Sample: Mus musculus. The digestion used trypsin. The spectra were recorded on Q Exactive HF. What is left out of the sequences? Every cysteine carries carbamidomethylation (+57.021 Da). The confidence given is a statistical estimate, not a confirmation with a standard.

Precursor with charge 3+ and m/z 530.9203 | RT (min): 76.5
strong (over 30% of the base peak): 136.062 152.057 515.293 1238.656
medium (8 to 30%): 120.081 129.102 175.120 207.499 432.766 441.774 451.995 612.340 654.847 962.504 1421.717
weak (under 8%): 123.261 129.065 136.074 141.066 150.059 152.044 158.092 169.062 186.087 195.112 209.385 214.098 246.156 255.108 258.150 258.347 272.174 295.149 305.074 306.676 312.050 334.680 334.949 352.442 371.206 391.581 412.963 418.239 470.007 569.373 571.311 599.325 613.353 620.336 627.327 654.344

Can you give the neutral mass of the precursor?
It comes to 1589.739 Da, via (m/z − 1.00728) × 3.

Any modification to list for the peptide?
Yes, namely phosphorylation on S3.

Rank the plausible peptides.
ANS[Phospho]PPREFPPATAR
Confidence: 99%

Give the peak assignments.
imm(F) at 120.08, a2+ at 158.09, b2-NH3+ at 169.06, y1+ at 175.12, b2+ at 186.09, y2+ at 246.16, b3-H3PO4+ at 255.11, y5++ at 258.15, y6++ at 306.68, y7-H2O++ at 371.21, y4+ at 418.24, y5+ at 515.29, y10++ at 571.31, y6+ at 612.34, int. PPREF at 627.33, y12-H3PO4++ at 654.34, y11+ at 1238.66, y13-H3PO4+ at 1421.72

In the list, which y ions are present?
y1, y2, y4, y5, y6, y10 and y11.